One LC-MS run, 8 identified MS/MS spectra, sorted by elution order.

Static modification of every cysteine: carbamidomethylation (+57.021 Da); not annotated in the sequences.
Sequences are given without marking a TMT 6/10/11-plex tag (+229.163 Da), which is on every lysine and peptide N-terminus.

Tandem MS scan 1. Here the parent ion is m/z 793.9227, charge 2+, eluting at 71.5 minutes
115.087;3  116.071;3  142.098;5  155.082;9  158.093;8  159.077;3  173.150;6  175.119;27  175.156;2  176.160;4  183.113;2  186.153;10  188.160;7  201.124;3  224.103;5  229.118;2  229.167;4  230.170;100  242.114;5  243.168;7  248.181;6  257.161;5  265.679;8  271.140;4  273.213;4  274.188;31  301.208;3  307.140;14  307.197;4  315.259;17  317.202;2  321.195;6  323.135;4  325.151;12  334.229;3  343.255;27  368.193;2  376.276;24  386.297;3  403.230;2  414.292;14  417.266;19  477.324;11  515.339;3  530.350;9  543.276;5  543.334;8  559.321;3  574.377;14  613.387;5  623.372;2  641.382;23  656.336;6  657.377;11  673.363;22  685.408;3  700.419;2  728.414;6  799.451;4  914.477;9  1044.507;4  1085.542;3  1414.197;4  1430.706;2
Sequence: LAENAADNGVEVR - very high
Mass error: +2.9 ppm | Measured neutral mass: 1585.831 Da | Specificity: one end was not made by the enzyme | Order not shown by the fragments: none
Interpreted peaks:
115.087;3(unknown)  116.071;3(unknown)  142.098;5(unknown)  155.082;9(unknown)  158.093;8(y1-NH3)  159.077;3(unknown)  173.150;6(unknown)  175.119;27(y1)  175.156;2(unknown)  176.160;4(unknown)  183.113;2(unknown)  186.153;10(unknown)  188.160;7(unknown)  201.124;3(unknown)  224.103;5(unknown)  229.118;2(unknown)  229.167;4(unknown)  230.170;100(whole tag)  242.114;5(unknown)  243.168;7(unknown)  248.181;6(unknown)  257.161;5(y2-NH3)  265.679;8(unknown)  271.140;4(int. NGV)  273.213;4(unknown)  274.188;31(y2)  301.208;3(unknown)  307.140;14(unknown)  307.197;4(unknown)  315.259;17(a1)  317.202;2(unknown)  321.195;6(unknown)  323.135;4(unknown)  325.151;12(unknown)  334.229;3(unknown)  343.255;27(b1)  368.193;2(unknown)  376.276;24(unknown)  386.297;3(a2)  403.230;2(y3)  414.292;14(b2)  417.266;19(unknown)  477.324;11(unknown)  515.339;3(a3)  530.350;9(unknown)  543.276;5(unknown)  543.334;8(b3)  559.321;3(y5)  574.377;14(unknown)  613.387;5(unknown)  623.372;2(unknown)  641.382;23(unknown)  656.336;6(y6-NH3)  657.377;11(b4)  673.363;22(y6)  685.408;3(unknown)  700.419;2(a5)  728.414;6(b5)  799.451;4(b6)  914.477;9(b7)  1044.507;4(y10)  1085.542;3(b9)  1414.197;4(unknown)  1430.706;2(unknown)

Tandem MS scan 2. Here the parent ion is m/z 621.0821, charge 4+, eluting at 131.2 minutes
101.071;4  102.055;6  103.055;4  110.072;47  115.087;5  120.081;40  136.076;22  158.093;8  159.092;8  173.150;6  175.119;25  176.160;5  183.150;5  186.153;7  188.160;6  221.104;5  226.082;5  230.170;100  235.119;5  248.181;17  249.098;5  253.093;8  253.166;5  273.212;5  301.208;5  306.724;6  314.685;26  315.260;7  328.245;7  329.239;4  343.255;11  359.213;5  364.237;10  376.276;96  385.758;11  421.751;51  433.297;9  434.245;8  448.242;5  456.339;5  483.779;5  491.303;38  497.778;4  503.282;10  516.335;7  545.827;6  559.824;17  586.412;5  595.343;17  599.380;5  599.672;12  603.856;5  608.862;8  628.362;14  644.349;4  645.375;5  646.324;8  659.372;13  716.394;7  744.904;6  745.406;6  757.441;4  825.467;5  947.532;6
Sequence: IIRDDYLAQNGFSEHDK isolated at M+2 - very high
Measured neutral mass: 2480.299 Da (M+2 peak) | Order not shown by the fragments: F12-E14
Interpreted peaks:
101.071;4(immonium Q)  102.055;6(immonium E)  103.055;4(unknown)  110.072;47(immonium H)  115.087;5(unknown)  120.081;40(immonium F)  136.076;22(immonium Y)  158.093;8(unknown)  159.092;8(unknown)  173.150;6(unknown)  175.119;25(unknown)  176.160;5(unknown)  183.150;5(unknown)  186.153;7(unknown)  188.160;6(unknown)  221.104;5(unknown)  226.082;5(unknown)  230.170;100(whole tag)  235.119;5(unknown)  248.181;17(unknown)  249.098;5(unknown)  253.093;8(int. HD)  253.166;5(unknown)  273.212;5(unknown)  301.208;5(unknown)  306.724;6(b3^2)  314.685;26(y3^2)  315.260;7(a1)  328.245;7(unknown)  329.239;4(unknown)  343.255;11(b1)  359.213;5(unknown)  364.237;10(b4^2)  376.276;96(y1)  385.758;11(unknown)  421.751;51(b5^2)  433.297;9(unknown)  434.245;8(unknown)  448.242;5(unknown)  456.339;5(b2)  483.779;5(unknown)  491.303;38(y2)  497.778;4(unknown)  503.282;10(b6^2)  516.335;7(unknown)  545.827;6(unknown)  559.824;17(b7^2)  586.412;5(unknown)  595.343;17(b8^2)  599.380;5(unknown)  599.672;12(unknown)  603.856;5(unknown)  608.862;8(unknown)  628.362;14(y3)  644.349;4(unknown)  645.375;5(unknown)  646.324;8(unknown)  659.372;13(b9^2)  716.394;7(b10^2)  744.904;6(b11^2)  745.406;6(b11^2+i)  757.441;4(unknown)  825.467;5(b5-NH3)  947.532;6(unknown)

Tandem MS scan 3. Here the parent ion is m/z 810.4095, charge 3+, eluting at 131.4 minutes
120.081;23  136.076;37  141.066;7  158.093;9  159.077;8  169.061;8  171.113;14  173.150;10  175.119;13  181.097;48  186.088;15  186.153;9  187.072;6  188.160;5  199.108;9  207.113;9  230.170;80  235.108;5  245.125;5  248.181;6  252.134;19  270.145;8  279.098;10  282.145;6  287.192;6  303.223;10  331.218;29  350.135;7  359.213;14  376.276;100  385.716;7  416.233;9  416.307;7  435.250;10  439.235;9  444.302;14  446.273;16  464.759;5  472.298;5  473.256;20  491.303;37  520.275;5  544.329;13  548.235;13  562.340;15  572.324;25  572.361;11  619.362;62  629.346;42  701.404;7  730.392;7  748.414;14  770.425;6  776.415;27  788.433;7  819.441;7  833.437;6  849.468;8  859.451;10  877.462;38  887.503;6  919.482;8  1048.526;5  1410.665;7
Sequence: EGGVGFTPTAYDANAEGADK isolated at M+1 - very high
Species: Emiliania huxleyi | Measured neutral mass: 2428.207 Da (M+1 peak) | Order not shown by the fragments: P8-N14, A15-E16
Interpreted peaks:
120.081;23(immonium F)  136.076;37(immonium Y)  141.066;7(unknown)  158.093;9(int. AN-CO)  159.077;8(int. DA-CO)  169.061;8(unknown)  171.113;14(int. TP-CO)  173.150;10(unknown)  175.119;13(unknown)  181.097;48(int. TP-H2O)  186.088;15(int. AN)  186.153;9(unknown)  187.072;6(int. DA)  188.160;5(unknown)  199.108;9(int. TP)  207.113;9(int. AY-CO)  230.170;80(whole tag)  235.108;5(int. AY)  245.125;5(unknown)  248.181;6(unknown)  252.134;19(int. PTA-H2O)  270.145;8(int. PTA)  279.098;10(int. YD)  282.145;6(unknown)  287.192;6(unknown)  303.223;10(unknown)  331.218;29(a1)  350.135;7(int. AYD)  359.213;14(b1)  376.276;100(y1)  385.716;7(unknown)  416.233;9(b2)  416.307;7(unknown)  435.250;10(unknown)  439.235;9(unknown)  444.302;14(unknown)  446.273;16(unknown)  464.759;5(unknown)  472.298;5(unknown)  473.256;20(b3)  491.303;37(y2)  520.275;5(unknown)  544.329;13(y3-H2O)  548.235;13(int. PTAYD)  562.340;15(y3)  572.324;25(b4)  572.361;11(unknown)  619.362;62(y4)  629.346;42(b5)  701.404;7(unknown)  730.392;7(y5-H2O)  748.414;14(unknown)  770.425;6(unknown)  776.415;27(b6)  788.433;7(unknown)  819.441;7(y6)  833.437;6(unknown)  849.468;8(a7)  859.451;10(b7-H2O)  877.462;38(b7)  887.503;6(unknown)  919.482;8(unknown)  1048.526;5(unknown)  1410.665;7(unknown)

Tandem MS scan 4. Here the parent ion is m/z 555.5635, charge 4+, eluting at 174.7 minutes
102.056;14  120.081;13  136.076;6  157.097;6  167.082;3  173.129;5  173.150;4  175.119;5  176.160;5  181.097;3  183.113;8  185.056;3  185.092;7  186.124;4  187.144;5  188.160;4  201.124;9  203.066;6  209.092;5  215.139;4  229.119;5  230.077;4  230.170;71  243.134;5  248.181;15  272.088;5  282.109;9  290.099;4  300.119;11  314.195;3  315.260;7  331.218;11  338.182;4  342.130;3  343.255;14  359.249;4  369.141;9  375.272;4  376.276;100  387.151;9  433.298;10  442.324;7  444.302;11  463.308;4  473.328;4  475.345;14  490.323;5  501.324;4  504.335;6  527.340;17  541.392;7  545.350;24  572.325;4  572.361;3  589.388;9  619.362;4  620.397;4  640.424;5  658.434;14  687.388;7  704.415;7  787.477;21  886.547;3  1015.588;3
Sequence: TITLEVEPSDSIDNVK isolated at M+1 - very high
Measured neutral mass: 2218.225 Da (M+1 peak) | Order not shown by the fragments: P8-I12
Interpreted peaks:
102.056;14(immonium E)  120.081;13(unknown)  136.076;6(unknown)  157.097;6(int. PS-CO)  167.082;3(int. PS-H2O)  173.129;5(int. SI-CO)  173.150;4(unknown)  175.119;5(unknown)  176.160;5(unknown)  181.097;3(unknown)  183.113;8(int. SI-H2O)  185.056;3(int. SD-H2O)  185.092;7(int. PS)  186.124;4(unknown)  187.144;5(int. IT-CO)  188.160;4(unknown)  201.124;9(int. SI)  203.066;6(int. SD)  209.092;5(unknown)  215.139;4(int. IT)  229.119;5(int. EV)  230.077;4(int. DN)  230.170;71(whole tag)  243.134;5(int. LE)  248.181;15(unknown)  272.088;5(int. SDS-H2O)  282.109;9(int. PSD-H2O)  290.099;4(int. SDS)  300.119;11(int. PSD)  314.195;3(unknown)  315.260;7(unknown)  331.218;11(b1)  338.182;4(unknown)  342.130;3(unknown)  343.255;14(unknown)  359.249;4(y1-NH3)  369.141;9(unknown)  375.272;4(unknown)  376.276;100(y1)  387.151;9(int. PSDS)  433.298;10(unknown)  442.324;7(unknown)  444.302;11(b2)  463.308;4(unknown)  473.328;4(unknown)  475.345;14(y2)  490.323;5(unknown)  501.324;4(unknown)  504.335;6(unknown)  527.340;17(b3-H2O)  541.392;7(unknown)  545.350;24(b3)  572.325;4(unknown)  572.361;3(y3-NH3)  589.388;9(y3)  619.362;4(unknown)  620.397;4(unknown)  640.424;5(b4-H2O)  658.434;14(b4)  687.388;7(y4-NH3)  704.415;7(y4)  787.477;21(b5)  886.547;3(b6)  1015.588;3(b7)

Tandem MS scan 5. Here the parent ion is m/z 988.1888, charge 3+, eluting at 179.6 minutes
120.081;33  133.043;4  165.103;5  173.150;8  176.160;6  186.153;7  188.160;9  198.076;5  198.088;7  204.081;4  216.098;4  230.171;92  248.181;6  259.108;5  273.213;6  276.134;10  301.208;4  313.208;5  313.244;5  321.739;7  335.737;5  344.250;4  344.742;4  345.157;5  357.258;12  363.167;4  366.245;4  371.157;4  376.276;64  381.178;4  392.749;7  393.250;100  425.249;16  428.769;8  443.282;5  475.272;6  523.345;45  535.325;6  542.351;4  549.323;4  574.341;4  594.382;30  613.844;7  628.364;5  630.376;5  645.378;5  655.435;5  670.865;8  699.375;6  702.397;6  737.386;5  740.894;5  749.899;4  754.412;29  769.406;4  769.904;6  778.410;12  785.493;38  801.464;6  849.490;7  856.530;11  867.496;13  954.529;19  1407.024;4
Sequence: M(+15.99)KDAPGSENGTGLFQSICAFK isolated at M+1 - high
Species: Emiliania huxleyi | Measured neutral mass: 2961.545 Da (M+1 peak) | Order not shown by the fragments: M1-D3, A4-Q15
Interpreted peaks:
120.081;33(immonium F)  133.043;4(immonium C(cam))  165.103;5(unknown)  173.150;8(unknown)  176.160;6(unknown)  186.153;7(unknown)  188.160;9(unknown)  198.076;5(unknown)  198.088;7(int. GTG-H2O)  204.081;4(unknown)  216.098;4(int. GTG)  230.171;92(whole tag)  248.181;6(unknown)  259.108;5(unknown)  273.213;6(unknown)  276.134;10(unknown)  301.208;4(unknown)  313.208;5(unknown)  313.244;5(unknown)  321.739;7(unknown)  335.737;5(unknown)  344.250;4(unknown)  344.742;4(unknown)  345.157;5(int. ICA)  357.258;12(unknown)  363.167;4(int. FQS)  366.245;4(unknown)  371.157;4(int. PGSE)  376.276;64(y1)  381.178;4(unknown)  392.749;7(unknown)  393.250;100(unknown)  425.249;16(b3^2)  428.769;8(unknown)  443.282;5(unknown)  475.272;6(unknown)  523.345;45(y2)  535.325;6(unknown)  542.351;4(unknown)  549.323;4(unknown)  574.341;4(unknown)  594.382;30(y3)  613.844;7(unknown)  628.364;5(unknown)  630.376;5(unknown)  645.378;5(unknown)  655.435;5(unknown)  670.865;8(unknown)  699.375;6(unknown)  702.397;6(unknown)  737.386;5(y4-NH3)  740.894;5(unknown)  749.899;4(unknown)  754.412;29(y4)  769.406;4(unknown)  769.904;6(unknown)  778.410;12(unknown)  785.493;38(b3-CH4SO)  801.464;6(unknown)  849.490;7(b3)  856.530;11(b4-CH4SO)  867.496;13(y5)  954.529;19(y6)  1407.024;4(unknown)

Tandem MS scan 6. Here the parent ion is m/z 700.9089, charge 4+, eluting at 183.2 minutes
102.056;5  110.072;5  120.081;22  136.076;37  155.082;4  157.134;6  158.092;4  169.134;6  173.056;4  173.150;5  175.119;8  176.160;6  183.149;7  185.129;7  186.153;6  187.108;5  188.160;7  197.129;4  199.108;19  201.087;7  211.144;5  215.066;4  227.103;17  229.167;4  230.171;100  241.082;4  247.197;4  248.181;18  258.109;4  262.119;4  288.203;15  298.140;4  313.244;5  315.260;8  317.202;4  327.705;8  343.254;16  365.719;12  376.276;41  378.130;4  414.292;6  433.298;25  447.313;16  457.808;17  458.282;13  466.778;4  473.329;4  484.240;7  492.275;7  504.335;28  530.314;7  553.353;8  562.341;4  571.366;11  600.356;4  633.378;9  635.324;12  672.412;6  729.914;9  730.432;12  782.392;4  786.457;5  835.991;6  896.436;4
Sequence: IDLTQEGDKLVLASQPEAGK isolated at M+1 - very high
Measured neutral mass: 2799.606 Da (M+1 peak) | Order not shown by the fragments: Q5-K9, L12-Q15
Interpreted peaks:
102.056;5(immonium E)  110.072;5(unknown)  120.081;22(unknown)  136.076;37(unknown)  155.082;4(unknown)  157.134;6(unknown)  158.092;4(unknown)  169.134;6(unknown)  173.056;4(unknown)  173.150;5(unknown)  175.119;8(unknown)  176.160;6(unknown)  183.149;7(unknown)  185.129;7(unknown)  186.153;6(unknown)  187.108;5(unknown)  188.160;7(unknown)  197.129;4(unknown)  199.108;19(unknown)  201.087;7(unknown)  211.144;5(unknown)  215.066;4(unknown)  227.103;17(unknown)  229.167;4(unknown)  230.171;100(whole tag)  241.082;4(unknown)  247.197;4(unknown)  248.181;18(unknown)  258.109;4(int. EAG)  262.119;4(unknown)  288.203;15(unknown)  298.140;4(int. PEA)  313.244;5(unknown)  315.260;8(a1)  317.202;4(unknown)  327.705;8(unknown)  343.254;16(b1)  365.719;12(y5^2)  376.276;41(y1)  378.130;4(unknown)  414.292;6(unknown)  433.298;25(y2)  447.313;16(unknown)  457.808;17(unknown)  458.282;13(b2)  466.778;4(unknown)  473.329;4(unknown)  484.240;7(unknown)  492.275;7(unknown)  504.335;28(y3)  530.314;7(int. GDK)  553.353;8(b3-H2O)  562.341;4(unknown)  571.366;11(b3)  600.356;4(unknown)  633.378;9(y4)  635.324;12(unknown)  672.412;6(b4)  729.914;9(b9^2)  730.432;12(y5)  782.392;4(unknown)  786.457;5(b10^2)  835.991;6(b11^2)  896.436;4(unknown)

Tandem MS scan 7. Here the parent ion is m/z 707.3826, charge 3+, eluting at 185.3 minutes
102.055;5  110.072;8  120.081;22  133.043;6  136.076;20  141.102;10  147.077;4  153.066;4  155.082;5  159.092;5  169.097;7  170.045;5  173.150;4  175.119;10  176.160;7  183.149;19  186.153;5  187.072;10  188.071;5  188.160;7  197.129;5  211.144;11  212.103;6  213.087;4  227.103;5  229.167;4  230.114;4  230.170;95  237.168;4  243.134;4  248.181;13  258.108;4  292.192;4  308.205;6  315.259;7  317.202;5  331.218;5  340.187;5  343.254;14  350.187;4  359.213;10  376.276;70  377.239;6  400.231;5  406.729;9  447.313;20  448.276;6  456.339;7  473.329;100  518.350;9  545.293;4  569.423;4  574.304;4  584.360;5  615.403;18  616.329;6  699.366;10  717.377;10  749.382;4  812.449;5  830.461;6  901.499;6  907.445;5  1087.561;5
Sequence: EWATLAGELGCTQPK isolated at M+1 - very high
Measured neutral mass: 2119.126 Da (M+1 peak) | Order not shown by the fragments: G7-E8, L9-Q13
Interpreted peaks:
102.055;5(immonium E)  110.072;8(unknown)  120.081;22(unknown)  133.043;6(immonium C(cam))  136.076;20(unknown)  141.102;10(unknown)  147.077;4(unknown)  153.066;4(unknown)  155.082;5(unknown)  159.092;5(immonium W)  169.097;7(unknown)  170.045;5(unknown)  173.150;4(unknown)  175.119;10(unknown)  176.160;7(unknown)  183.149;19(unknown)  186.153;5(unknown)  187.072;10(unknown)  188.071;5(unknown)  188.160;7(unknown)  197.129;5(unknown)  211.144;11(unknown)  212.103;6(unknown)  213.087;4(unknown)  227.103;5(unknown)  229.167;4(unknown)  230.114;4(unknown)  230.170;95(whole tag)  237.168;4(y2^2)  243.134;4(unknown)  248.181;13(unknown)  258.108;4(int. AGE)  292.192;4(unknown)  308.205;6(unknown)  315.259;7(unknown)  317.202;5(unknown)  331.218;5(a1)  340.187;5(unknown)  343.254;14(unknown)  350.187;4(unknown)  359.213;10(b1)  376.276;70(y1)  377.239;6(unknown)  400.231;5(unknown)  406.729;9(unknown)  447.313;20(unknown)  448.276;6(unknown)  456.339;7(unknown)  473.329;100(y2)  518.350;9(unknown)  545.293;4(b2)  569.423;4(unknown)  574.304;4(unknown)  584.360;5(y3-NH3)  615.403;18(unknown)  616.329;6(b3)  699.366;10(b4-H2O)  717.377;10(b4)  749.382;4(unknown)  812.449;5(b5-H2O)  830.461;6(b5)  901.499;6(b6)  907.445;5(unknown)  1087.561;5(b8)

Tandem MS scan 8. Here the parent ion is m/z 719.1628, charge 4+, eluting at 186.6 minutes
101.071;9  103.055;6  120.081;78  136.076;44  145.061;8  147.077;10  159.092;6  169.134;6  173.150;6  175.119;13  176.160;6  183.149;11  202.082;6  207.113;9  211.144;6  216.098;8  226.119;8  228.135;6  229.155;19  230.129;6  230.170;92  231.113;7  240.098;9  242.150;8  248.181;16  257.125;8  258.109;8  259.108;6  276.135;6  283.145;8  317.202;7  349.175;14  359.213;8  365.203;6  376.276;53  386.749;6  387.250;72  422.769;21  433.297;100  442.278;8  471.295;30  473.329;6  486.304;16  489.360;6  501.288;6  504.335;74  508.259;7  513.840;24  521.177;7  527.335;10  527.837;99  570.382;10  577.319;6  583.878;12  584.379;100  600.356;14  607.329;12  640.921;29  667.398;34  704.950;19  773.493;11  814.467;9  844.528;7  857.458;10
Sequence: KADAPIIIQFSSGGSQFYAGK isolated at M+1 - very high
Measured neutral mass: 2872.622 Da (M+1 peak) | Order not shown by the fragments: K1-D3, F10-Q16
Interpreted peaks:
101.071;9(immonium Q)  103.055;6(unknown)  120.081;78(immonium F)  136.076;44(immonium Y)  145.061;8(int. SG)  147.077;10(unknown)  159.092;6(unknown)  169.134;6(unknown)  173.150;6(unknown)  175.119;13(unknown)  176.160;6(unknown)  183.149;11(int. PI-CO)  202.082;6(int. SGG)  207.113;9(unknown)  211.144;6(int. PI)  216.098;8(int. SQ)  226.119;8(unknown)  228.135;6(unknown)  229.155;19(unknown)  230.129;6(unknown)  230.170;92(whole tag)  231.113;7(unknown)  240.098;9(unknown)  242.150;8(int. IQ)  248.181;16(unknown)  257.125;8(unknown)  258.109;8(int. ADA)  259.108;6(unknown)  276.135;6(int. QF)  283.145;8(unknown)  317.202;7(unknown)  349.175;14(unknown)  359.213;8(unknown)  365.203;6(unknown)  376.276;53(y1)  386.749;6(unknown)  387.250;72(b3^2)  422.769;21(b4^2)  433.297;100(y2)  442.278;8(unknown)  471.295;30(b5^2)  473.329;6(unknown)  486.304;16(unknown)  489.360;6(unknown)  501.288;6(unknown)  504.335;74(y3)  508.259;7(unknown)  513.840;24(unknown)  521.177;7(unknown)  527.335;10(unknown)  527.837;99(b6^2)  570.382;10(unknown)  577.319;6(unknown)  583.878;12(unknown)  584.379;100(b7^2)  600.356;14(unknown)  607.329;12(unknown)  640.921;29(b8^2)  667.398;34(y4)  704.950;19(b9^2)  773.493;11(b3)  814.467;9(y5)  844.528;7(b4)  857.458;10(unknown)

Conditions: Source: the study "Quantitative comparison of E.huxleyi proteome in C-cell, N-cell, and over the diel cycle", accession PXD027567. The sample derives from Emiliania huxleyi. enzyme=trypsin. MS2 spectra: HCD, acquired on Q Exactive HF.